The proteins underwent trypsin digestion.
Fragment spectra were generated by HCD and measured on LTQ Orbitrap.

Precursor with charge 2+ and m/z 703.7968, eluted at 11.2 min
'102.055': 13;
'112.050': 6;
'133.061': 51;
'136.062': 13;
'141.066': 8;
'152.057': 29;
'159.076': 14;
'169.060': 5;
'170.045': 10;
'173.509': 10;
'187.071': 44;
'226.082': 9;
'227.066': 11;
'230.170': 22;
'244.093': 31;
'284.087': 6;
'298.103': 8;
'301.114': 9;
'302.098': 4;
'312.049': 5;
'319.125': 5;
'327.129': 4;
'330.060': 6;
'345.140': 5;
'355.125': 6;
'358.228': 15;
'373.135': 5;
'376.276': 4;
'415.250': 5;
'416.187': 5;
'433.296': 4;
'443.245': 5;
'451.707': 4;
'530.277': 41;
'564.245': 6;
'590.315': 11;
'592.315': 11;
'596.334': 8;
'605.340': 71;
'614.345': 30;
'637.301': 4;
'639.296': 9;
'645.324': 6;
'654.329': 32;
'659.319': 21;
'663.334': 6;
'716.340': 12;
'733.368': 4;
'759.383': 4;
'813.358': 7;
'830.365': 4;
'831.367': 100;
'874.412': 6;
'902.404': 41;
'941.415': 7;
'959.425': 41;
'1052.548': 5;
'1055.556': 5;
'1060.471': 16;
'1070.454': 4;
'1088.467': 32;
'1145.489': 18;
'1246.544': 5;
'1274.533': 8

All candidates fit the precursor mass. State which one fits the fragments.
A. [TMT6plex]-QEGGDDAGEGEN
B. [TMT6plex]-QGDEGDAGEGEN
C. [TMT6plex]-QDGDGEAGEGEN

The answer is B. Per candidate, the matched b and y ions number 10 for A, 13 for B and 10 for C.

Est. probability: 99%
Peak assignments:
ion	m/z
E immonium	102.055
y1	133.061
int. EG-28	159.076
int. EG-18	169.060
int. EG	187.071
whole tag	230.170
y2-18	244.093
y3-18	301.114
y3-17	302.098
y3	319.125
b1	358.228
int. EGDA	373.135
b2	415.250
b3	530.277
b4	659.319
b5	716.340
b6-18	813.358
b6	831.367
a7	874.412
b7	902.404
b8-18	941.415
b8	959.425
a9	1060.471
b9-18	1070.454
b9	1088.467
b10	1145.489
a11	1246.544
b11	1274.533